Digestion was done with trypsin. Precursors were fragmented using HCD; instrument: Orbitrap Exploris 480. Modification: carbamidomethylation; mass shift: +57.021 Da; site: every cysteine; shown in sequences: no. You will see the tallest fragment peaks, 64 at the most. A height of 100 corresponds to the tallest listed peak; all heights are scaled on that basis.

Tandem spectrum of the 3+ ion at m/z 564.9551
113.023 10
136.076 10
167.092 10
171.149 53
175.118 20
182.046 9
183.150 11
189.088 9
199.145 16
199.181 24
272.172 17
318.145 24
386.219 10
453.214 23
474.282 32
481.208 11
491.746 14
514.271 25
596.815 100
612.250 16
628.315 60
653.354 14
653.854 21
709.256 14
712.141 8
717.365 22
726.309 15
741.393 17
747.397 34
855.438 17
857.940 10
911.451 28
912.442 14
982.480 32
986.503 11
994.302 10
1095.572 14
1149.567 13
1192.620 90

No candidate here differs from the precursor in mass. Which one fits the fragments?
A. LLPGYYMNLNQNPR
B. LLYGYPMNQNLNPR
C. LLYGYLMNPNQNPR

The answer is A.

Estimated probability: 0.99
Ions assigned:
m/z 136.08: imm. Y
m/z 175.12: y1
m/z 199.18: a2
m/z 272.17: y2
m/z 318.15: internal PGY
m/z 386.22: y3
m/z 481.21: internal PGYY
m/z 514.27: y4
m/z 612.25: internal PGYYM
m/z 628.32: y5
m/z 741.39: y6
m/z 855.44: y7
m/z 986.50: y8
m/z 1149.57: y9